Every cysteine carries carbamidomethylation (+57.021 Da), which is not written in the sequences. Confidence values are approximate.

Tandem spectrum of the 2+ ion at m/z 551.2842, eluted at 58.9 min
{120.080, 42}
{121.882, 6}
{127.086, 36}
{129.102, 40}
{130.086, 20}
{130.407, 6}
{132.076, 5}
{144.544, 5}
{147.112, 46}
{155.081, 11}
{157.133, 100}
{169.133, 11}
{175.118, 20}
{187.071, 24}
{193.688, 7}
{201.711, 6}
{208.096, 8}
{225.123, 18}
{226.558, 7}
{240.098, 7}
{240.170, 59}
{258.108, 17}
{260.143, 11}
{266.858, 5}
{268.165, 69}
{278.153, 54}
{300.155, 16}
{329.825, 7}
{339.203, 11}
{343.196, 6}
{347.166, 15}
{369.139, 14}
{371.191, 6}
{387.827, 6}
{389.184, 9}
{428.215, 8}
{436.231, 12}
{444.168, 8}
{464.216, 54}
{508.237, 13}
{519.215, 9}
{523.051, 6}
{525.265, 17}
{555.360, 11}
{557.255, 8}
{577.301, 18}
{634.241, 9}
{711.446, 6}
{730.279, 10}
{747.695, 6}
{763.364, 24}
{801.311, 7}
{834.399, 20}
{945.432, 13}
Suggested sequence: [+26.0157]-IQAGEIGEMK [very likely]
Calculated monoisotopic mass: 1100.5536 Da
Error: +0.2 ppm
Matched intensity: 55%
Bond coverage: 6 of 9
Fragment matches:
mz,ion
147.112,y1
278.153,y2
464.216,y4
577.301,y5
763.364,y7
834.399,y8
268.165,b2
339.203,b3
525.265,b5
129.102,y1-H2O
130.086,y1-NH3
260.143,y2-H2O
389.184,y3-H2O
945.432,y9-NH3
508.237,b5-NH3
240.170,a2
187.071,GE internal
240.098,AGE-H2O internal
258.108,AGE internal
300.155,GEI internal
371.191,AGEI internal

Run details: The sample analysed here came from Homo sapiens. Enzymatic digestion was performed using trypsin. Run on Q Exactive HF, fragmented with HCD.